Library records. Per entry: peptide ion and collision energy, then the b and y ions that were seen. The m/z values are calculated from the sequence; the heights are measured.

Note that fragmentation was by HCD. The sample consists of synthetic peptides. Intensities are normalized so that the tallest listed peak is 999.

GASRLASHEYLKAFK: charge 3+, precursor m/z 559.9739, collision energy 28
129.066	20	b_2
147.113	509	y_1
294.181	170	y_2
365.218	120	y_3
385.234	130	y_6(2+)
390.709	609	b_8(2+)
449.755	60	y_7(2+)
455.230	999	b_9(2+)
493.313	80	y_4
518.285	160	y_8(2+)
536.762	440	b_10(2+)
556.320	140	b_6
561.801	70	y_9(2+)
593.304	240	b_11(2+)
606.397	160	y_5
643.352	320	b_7
657.352	250	b_12(2+)
692.870	400	b_13(2+)
766.404	350	b_14(2+)
769.461	390	y_6
775.428	380	y_13(2+)
780.411	160	b_8
898.503	290	y_7
909.454	80	b_9

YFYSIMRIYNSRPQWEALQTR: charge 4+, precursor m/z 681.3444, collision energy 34
175.119	110	y_1
276.167	10	y_2
311.139	100	b_2
517.309	10	y_4
564.793	20	y_9(2+)
588.346	40	y_5
642.844	30	y_10(2+)
683.686	40	y_16(3+)
686.360	20	y_11(2+)
717.389	30	y_6
721.381	60	y_17(3+)
743.381	40	y_12(2+)
750.392	300	y_18(3+)
804.746	999	y_19(3+)
824.913	40	y_13(2+)
853.769	300	y_20(3+)
881.455	50	y_14(2+)
903.468	30	y_7
1128.580	80	y_9

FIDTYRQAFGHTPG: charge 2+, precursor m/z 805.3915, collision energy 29
173.092	340	y_2
261.160	50	b_2
274.140	150	y_3
376.187	30	b_3
411.199	10	y_4
468.220	10	y_5
477.234	10	b_4
617.802	30	y_11(2+)
668.825	460	b_11(2+)
675.315	10	y_12(2+)
719.349	729	b_12(2+)
767.875	20	b_13(2+)
796.399	999	b_6
924.457	20	b_7
970.485	20	y_9
995.495	60	b_8
1133.549	30	y_10
1142.563	150	b_9
1199.584	310	b_10
1336.643	110	b_11
1349.623	40	y_12
1437.691	90	b_12

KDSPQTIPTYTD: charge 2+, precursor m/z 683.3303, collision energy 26
134.045	20	y_1
235.092	340	y_2
244.129	10	b_2
331.161	30	b_3
398.156	100	y_3
484.756	10	b_9(2+)
499.203	20	y_4
556.273	50	b_5
566.288	20	b_10(2+)
596.256	999	y_5
616.812	80	b_11(2+)
657.320	80	b_6
709.340	60	y_6
770.404	949	b_7
867.457	20	b_8
968.505	150	b_9
1035.499	10	y_9
1131.568	230	b_10